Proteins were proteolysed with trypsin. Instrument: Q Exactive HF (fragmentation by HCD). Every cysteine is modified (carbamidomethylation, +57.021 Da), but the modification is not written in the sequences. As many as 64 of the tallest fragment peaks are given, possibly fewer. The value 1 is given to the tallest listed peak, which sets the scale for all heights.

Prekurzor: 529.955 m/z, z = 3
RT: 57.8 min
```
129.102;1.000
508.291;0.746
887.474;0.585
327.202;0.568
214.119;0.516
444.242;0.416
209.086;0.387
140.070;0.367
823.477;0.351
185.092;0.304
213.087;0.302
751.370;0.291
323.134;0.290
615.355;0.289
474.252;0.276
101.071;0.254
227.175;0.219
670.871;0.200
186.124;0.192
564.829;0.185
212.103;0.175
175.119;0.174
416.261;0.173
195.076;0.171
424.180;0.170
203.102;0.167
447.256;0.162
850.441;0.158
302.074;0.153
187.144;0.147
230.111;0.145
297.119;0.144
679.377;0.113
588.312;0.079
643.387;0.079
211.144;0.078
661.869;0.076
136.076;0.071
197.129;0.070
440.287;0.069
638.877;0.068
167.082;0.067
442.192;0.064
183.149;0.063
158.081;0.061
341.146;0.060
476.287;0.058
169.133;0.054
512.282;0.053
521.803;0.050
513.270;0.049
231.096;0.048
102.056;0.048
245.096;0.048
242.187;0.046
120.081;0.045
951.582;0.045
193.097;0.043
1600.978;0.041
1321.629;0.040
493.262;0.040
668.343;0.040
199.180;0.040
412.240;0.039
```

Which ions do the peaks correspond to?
{"175.119": "y1", "416.261": "y3", "643.387": "y5", "887.474": "y7", "444.242": "y7^2", "508.291": "y8^2", "564.829": "y9^2", "615.355": "y10^2", "679.377": "y11^2", "231.096": "b2", "823.477": "y7-CH4SO", "412.240": "y7-CH4SO^2", "476.287": "y8-CH4SO^2", "670.871": "y11-NH3^2", "213.087": "b2-H2O", "341.146": "b3-H2O", "442.192": "b4-H2O", "102.056": "a1", "203.102": "a2", "440.287": "int TIKP", "101.071": "Q immonium"}

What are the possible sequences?
ETQTIKPM[+15.9949]INQIR (0.99)

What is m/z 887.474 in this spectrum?
At m/z 887.474 the ion is y7, which denotes the last 7 residues (PMINQIR), charge 1+.